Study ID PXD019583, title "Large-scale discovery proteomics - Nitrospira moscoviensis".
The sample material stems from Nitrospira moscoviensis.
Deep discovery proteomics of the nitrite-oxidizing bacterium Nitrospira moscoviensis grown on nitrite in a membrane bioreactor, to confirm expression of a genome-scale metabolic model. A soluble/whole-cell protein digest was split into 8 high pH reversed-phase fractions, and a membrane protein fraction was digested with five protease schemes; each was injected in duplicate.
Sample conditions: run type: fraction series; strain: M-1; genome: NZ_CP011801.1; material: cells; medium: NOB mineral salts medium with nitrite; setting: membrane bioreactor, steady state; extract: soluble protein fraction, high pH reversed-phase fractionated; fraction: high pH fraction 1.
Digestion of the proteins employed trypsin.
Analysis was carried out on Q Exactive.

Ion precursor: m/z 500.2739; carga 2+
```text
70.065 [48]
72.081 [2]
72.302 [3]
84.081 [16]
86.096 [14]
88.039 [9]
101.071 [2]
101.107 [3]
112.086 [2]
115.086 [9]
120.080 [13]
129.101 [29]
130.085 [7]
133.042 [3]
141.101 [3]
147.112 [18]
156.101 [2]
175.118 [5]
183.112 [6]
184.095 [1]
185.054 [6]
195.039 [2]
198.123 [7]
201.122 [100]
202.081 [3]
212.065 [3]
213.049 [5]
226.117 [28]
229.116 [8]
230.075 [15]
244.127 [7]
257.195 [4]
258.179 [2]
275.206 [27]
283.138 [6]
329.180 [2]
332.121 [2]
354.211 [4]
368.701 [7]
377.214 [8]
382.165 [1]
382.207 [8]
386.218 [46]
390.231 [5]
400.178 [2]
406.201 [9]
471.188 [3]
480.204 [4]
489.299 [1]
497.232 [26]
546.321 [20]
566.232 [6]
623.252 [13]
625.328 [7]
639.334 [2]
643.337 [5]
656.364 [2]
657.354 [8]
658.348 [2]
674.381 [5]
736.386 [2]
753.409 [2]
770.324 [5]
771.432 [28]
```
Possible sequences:
1) DLPQGVDKK | almost certain
Modifications: none
Elemental formula: C43H74N12O15
Matched intensity: 78%
Bonds covered: 7 of 8
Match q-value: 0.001
Taxon: Nitrospira moscoviensis
Measured neutral mass: 998.533 Da
Residues the ladder does not order: D1-L2
Fragment ions:
a2 201.122
Imm-P 70.065
y7^2 386.218
y1-H2O 129.101
y7 771.432
PQ internal 226.117
y2 275.206
PQGVD internal 497.232
y5 546.321
y1 147.112
Imm-K-NH3 84.081
Imm-L/I 86.096
a1 88.039
b2 229.116
y6-NH3 657.354
y7-H2O^2 377.214
PQGV internal 382.207
y1-NH3 130.085
PQGVDK internal 625.328
DK internal 244.127
PQ-CO internal 198.123
PQG internal 283.138
y6 674.381
y3 390.231
y2-H2O 257.195
Imm-K 101.107
y6-H2O 656.364
QGVD internal 400.178
Imm-Q 101.071
y2-NH3 258.179
Imm-V 72.081
y6-NH3^2 329.180
y4 489.299